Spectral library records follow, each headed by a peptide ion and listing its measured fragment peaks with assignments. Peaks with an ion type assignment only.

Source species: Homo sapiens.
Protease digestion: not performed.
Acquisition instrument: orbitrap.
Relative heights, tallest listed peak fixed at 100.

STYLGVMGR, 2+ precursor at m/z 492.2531
72.08;12% "immonium V"
74.06;3% "immonium T"
86.10;32% "immonium L/I"
136.08;64% "immonium Y"
161.09;15% "a_2"
171.08;5% "b_2-H2O"
171.11;3% "int. LG"
175.12;11% "y_1"
189.09;14% "b_2"
232.14;3% "y_2"
249.16;15% "int. YL-CO"
277.15;3% "int. YL"
334.14;28% "b_3-H2O"
346.16;5% "y_3-NH3"
352.15;6% "b_3"
363.18;9% "y_3"
462.25;7% "y_4"
519.27;100% "y_5"
632.36;54% "y_6"
795.42;39% "y_7"
Conf.: very high

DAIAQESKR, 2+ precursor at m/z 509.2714
86.10;62% "immonium L/I"
175.12;52% "y_1"
187.07;21% "b_2"
300.16;16% "b_3"
359.70;11% "y_6++"
519.29;14% "y_4"
647.35;31% "y_5"
718.39;100% "y_6"
831.47;38% "y_7"
843.43;18% "b_8"
Conf.: very high

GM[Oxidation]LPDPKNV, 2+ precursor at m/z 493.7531
70.06;8% "immonium P"
72.08;14% "immonium V"
84.08;1% "immonium K-NH3"
86.10;9% "immonium L/I"
87.06;2% "immonium N"
118.09;5% "y_1"
141.07;5% "b_2-CH4SO"
205.06;100% "b_2"
213.09;4% "int. PD"
226.16;36% "int. PK"
254.15;3% "b_3-CH4SO"
290.15;3% "a_3"
318.15;13% "b_3"
326.17;5% "int. LPD"
340.20;7% "int. PKN"
341.18;4% "int. DPK"
360.22;4% "y_3"
438.24;5% "int. PDPK"
440.25;3% "y_4-NH3"
457.28;62% "y_4"
572.31;2% "y_5"
652.34;4% "y_6-NH3"
669.36;34% "y_6"
782.44;13% "y_7"
Conf.: very high

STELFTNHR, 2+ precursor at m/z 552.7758
84.04;8% "immonium E-H2O"
86.10;24% "immonium L/I"
102.06;18% "immonium E"
110.07;8% "immonium H"
112.09;5% "immonium R-NH3"
120.08;28% "immonium F"
161.09;20% "a_2"
171.08;33% "b_2-H2O"
175.12;38% "y_1"
189.09;21% "b_2"
203.10;5% "int. TE-CO"
213.09;4% "int. TE-H2O"
215.14;11% "int. EL-CO"
231.10;7% "int. TE"
243.13;5% "int. EL"
300.12;43% "b_3-H2O"
312.18;6% "y_2"
318.13;26% "b_3"
337.67;5% "y_5++"
426.22;13% "y_3"
431.21;4% "b_4"
509.25;7% "y_8++"
510.24;6% "y_4-NH3"
527.27;56% "y_4"
544.27;11% "parent-NH3++"
657.31;7% "y_5-NH3"
674.34;100% "y_5"
770.39;6% "y_6-NH3"
787.42;67% "y_6"
898.45;24% "y_7-H2O"
916.46;50% "y_7"
Conf.: very high